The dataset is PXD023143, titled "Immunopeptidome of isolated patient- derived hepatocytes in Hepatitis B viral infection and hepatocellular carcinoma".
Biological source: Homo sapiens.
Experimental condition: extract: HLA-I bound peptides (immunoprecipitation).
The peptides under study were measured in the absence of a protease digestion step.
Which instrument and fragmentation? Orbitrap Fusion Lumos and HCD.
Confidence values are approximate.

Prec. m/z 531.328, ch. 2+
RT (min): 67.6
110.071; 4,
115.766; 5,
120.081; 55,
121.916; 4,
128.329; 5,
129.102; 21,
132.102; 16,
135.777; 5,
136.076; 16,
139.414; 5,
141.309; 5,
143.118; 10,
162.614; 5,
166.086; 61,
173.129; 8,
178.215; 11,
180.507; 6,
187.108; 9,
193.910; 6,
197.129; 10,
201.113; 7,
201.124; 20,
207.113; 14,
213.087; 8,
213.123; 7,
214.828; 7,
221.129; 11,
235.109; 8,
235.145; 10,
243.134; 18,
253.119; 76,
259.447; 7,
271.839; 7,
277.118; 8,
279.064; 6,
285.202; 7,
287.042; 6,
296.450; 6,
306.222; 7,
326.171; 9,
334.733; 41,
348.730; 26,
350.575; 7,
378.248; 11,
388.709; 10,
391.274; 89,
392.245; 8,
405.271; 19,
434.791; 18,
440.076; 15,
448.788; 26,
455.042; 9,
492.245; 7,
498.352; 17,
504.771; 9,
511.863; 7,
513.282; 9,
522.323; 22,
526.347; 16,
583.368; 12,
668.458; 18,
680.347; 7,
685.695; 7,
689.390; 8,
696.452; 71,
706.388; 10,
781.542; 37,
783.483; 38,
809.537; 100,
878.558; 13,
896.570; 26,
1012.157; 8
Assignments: y1 = 166.086; y2 = 253.119; b2 = 285.202; b4 = 526.347; b5 = 583.368; b6 = 696.452; b6^2 = 348.730; b7 = 809.537; b7^2 = 405.271; b8 = 896.570; b8^2 = 448.788; y2-H2O = 235.109; b8-H2O = 878.558; a4 = 498.352; a6 = 668.458; a7 = 781.542; parent-H2O^2 = 522.323; LS-CO internal = 173.129; LS internal = 201.124; Imm-F = 120.081
Candidate sequences:
* RKQLGLLSF [50%]
* RKQIGLLSF [50%]
The sequence fits with Ile and with Leu.